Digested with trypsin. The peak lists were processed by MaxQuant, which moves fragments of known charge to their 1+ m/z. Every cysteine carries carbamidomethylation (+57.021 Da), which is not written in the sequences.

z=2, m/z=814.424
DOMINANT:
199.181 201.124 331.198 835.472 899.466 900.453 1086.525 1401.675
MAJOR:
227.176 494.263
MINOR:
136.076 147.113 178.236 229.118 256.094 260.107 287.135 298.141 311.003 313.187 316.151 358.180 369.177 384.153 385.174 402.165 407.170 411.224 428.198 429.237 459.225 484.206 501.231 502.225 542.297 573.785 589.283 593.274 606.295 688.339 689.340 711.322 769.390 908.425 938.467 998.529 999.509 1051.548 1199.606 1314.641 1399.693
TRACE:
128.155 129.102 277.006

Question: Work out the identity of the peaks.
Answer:
129.10,y1-H2O
136.08,Y immonium
147.11,y1
199.18,a2
201.12,int(LS)
227.18,b2
229.12,int(DI)
260.11,int(MQ)
298.14,int(LSD-H2O)
313.19,y3-H2O
316.15,int(LSD)
331.20,y3
411.22,b4-H2O
429.24,b4
494.26,y4
769.39,y6
1086.53,y9
1199.61,y10
1314.64,y11
1401.68,y12

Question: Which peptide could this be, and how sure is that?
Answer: LLSDISVMQFYPSK 99%

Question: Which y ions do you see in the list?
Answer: y1, y3, y4, y6, y9, y10, y11 and y12.

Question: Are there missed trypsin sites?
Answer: There are none.

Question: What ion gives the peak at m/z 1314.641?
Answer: m/z 1314.641 is due to y11, that is, the last 11 residues (DISVMQFYPSK), charge 1+.